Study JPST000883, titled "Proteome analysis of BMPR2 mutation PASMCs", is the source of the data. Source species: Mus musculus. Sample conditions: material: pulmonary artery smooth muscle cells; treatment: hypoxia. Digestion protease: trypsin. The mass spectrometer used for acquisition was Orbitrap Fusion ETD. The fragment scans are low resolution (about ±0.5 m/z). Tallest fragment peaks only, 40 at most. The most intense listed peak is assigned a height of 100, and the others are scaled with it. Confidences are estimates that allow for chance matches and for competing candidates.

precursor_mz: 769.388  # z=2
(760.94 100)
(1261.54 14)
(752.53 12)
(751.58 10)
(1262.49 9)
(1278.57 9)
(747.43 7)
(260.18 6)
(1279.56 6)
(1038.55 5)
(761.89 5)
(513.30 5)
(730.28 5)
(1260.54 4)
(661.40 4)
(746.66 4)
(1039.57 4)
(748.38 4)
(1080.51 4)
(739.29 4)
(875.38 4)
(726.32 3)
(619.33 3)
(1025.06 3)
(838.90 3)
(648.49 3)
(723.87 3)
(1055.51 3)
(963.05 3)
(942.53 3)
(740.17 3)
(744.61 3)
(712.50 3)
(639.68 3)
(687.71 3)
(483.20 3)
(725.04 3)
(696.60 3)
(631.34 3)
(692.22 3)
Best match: QNQEYKQLMDIK
Match probability: 99%
Next best: nothing close
Chemical formula: C66H108N18O22S | Calculated mass: 1536.7606 Da | Share of listed intensity explained: 29% | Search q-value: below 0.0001 | From protein: Keratin, type I cytoskeletal 19 (Krt19, P19001) | Species: Mus musculus | Neutral mass: 1536.761 Da | Order taken from the database: Q1-N2, Q3-E4, Y5-K6, L8-D10, I11-K12
Annotated peaks: 260.18 y2+; 619.33 y5+; 747.43 y6+; 1038.55 y8+; 648.49 y10++; 1278.57 b10+; 730.28 y6-NH3+; 483.20 b4-NH3+; 1260.54 b10-H2O+; 1261.54 b10-NH3+; 748.38 y6+ iso1; 1039.57 y8+ iso1; 1262.49 b10-NH3+ iso1; 1279.56 b10+ iso1